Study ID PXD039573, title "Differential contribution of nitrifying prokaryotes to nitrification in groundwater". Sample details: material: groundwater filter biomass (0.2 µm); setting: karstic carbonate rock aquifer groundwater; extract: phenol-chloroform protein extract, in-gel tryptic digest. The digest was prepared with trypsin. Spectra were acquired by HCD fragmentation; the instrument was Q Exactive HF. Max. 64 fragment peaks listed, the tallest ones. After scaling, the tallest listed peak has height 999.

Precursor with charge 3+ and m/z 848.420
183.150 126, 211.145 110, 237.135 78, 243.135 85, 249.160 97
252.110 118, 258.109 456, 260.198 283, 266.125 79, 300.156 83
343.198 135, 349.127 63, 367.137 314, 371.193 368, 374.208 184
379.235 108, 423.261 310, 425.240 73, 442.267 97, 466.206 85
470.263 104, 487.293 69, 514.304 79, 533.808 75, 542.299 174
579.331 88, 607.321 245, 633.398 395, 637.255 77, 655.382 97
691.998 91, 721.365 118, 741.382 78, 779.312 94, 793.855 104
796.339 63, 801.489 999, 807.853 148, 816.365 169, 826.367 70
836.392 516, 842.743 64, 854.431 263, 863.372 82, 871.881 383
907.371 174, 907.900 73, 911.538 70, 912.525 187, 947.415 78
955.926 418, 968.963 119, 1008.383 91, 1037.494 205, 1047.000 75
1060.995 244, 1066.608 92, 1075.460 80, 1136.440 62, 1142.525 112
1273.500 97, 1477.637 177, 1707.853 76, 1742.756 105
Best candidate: unassigned